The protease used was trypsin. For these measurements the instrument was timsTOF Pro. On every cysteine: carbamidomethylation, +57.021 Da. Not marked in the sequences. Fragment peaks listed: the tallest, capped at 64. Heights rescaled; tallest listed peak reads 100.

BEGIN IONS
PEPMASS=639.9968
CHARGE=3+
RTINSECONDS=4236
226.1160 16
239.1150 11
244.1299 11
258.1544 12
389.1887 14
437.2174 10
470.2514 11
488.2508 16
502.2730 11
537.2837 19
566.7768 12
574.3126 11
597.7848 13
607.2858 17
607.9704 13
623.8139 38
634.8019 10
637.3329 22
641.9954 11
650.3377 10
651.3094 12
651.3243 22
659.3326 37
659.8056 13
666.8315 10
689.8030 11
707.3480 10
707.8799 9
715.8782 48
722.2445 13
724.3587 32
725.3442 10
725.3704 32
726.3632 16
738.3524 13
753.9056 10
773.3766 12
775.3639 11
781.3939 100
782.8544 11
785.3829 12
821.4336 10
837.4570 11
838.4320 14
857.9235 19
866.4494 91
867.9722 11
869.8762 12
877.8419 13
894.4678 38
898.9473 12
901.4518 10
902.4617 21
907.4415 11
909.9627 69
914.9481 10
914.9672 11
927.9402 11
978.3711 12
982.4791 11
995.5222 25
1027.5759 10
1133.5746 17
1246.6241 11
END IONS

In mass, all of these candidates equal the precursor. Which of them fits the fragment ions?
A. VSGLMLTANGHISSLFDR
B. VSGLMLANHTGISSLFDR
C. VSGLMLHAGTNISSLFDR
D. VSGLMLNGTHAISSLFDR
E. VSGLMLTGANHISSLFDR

B (VSGLMLANHTGISSLFDR).

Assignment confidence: firm, 99%
Annotation:
| m/z | ion |
|---|---|
| 781.3939 | y14^2+ |
| 866.4494 | y16^2+ |
| 909.9627 | y17^2+ |
| 715.8782 | y13^2+ |
| 894.4678 | y8 |
| 623.8139 | y11^2+ |
| 659.3326 | y12^2+ |
| 724.3587 | y6 |
| 995.5222 | y9 |
| 637.3329 | y5 |
| 857.9235 | y16-NH3^2+ |
| 226.1160 | b3-H2O |
| 488.2508 | b5 |
| 389.1887 | internal-SGLM |
| 239.1150 | internal-HT |
| 470.2514 | b5-H2O |
| 837.4570 | y7 |
| 244.1299 | b3 |
| 1246.6241 | y11 |
| 707.3480 | y6-NH3 |
| 901.4518 | y17-NH3^2+ |
| 437.2174 | y3 |
| 650.3377 | y12-H2O^2+ |